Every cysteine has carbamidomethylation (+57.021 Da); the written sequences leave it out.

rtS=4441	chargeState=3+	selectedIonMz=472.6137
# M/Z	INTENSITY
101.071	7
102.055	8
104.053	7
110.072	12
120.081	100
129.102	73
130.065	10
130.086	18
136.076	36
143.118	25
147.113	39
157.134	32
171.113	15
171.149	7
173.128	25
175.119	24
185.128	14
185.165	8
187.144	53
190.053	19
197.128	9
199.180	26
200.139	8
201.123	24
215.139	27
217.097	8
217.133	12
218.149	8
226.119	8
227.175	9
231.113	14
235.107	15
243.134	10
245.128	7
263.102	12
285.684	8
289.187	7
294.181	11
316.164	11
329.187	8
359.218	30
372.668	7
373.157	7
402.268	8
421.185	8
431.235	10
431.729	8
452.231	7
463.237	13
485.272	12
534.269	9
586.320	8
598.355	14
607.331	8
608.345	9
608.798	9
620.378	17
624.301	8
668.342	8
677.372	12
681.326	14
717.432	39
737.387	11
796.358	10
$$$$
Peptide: LKDAGITPFALAAK
Estimated confidence: 0.99
Close rivals: none in contention
Modified residues: none; Calculated monoisotopic mass: 1414.8184 Da; Precursor mass error: +0.6 ppm; Share of listed intensity explained: 39%; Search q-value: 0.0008
Matched peaks:
F immonium	120.081
y1-H2O	129.102
y1-NH3	130.086
y1	147.113
y2-H2O	200.139
y2-NH3	201.123
y2	218.149
y3	289.187
internal PFA	316.164
y7(2+)	359.218
y4	402.268
b5	485.272
b6	598.355
y6	620.378
y7	717.432

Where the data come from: The proteins were cleaved with trypsin.